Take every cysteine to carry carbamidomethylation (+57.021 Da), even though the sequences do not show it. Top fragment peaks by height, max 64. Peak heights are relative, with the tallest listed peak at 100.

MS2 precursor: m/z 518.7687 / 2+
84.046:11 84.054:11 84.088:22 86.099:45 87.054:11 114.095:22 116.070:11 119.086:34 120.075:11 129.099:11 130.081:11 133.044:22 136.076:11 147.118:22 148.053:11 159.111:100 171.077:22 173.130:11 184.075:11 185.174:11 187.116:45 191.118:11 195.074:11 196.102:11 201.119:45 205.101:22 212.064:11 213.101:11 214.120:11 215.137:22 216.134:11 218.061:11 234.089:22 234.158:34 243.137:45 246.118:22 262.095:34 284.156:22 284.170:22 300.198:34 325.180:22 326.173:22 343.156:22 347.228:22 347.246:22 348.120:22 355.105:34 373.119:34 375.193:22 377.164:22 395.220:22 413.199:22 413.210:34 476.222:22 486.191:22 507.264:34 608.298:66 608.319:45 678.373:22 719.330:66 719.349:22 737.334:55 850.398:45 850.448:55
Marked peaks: 147.12 (y1); 347.23 (y3); 507.26 (y4); 608.30 (y5); 737.33 (y6); 850.45 (y7); 187.12 (b2); 300.20 (b3); 216.13 (y2-18); 719.33 (y6-18); 159.11 (a2); 84.05 (imm E-18); 86.10 (imm L/I); 133.04 (imm C(cam))
Rank 1: SVLETCISK, probability 99%
Chemical formula: C43H77N11O16S; Monoisotopic mass: 1035.5270 Da; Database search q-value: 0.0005; Protein's organism: Helicobacter pylori; Order not shown by the fragments: S1-V2, I7-S8

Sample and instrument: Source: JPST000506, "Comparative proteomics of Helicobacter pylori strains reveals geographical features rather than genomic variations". Sample details: organism: Helicobacter pylori. Proteolysis: trypsin.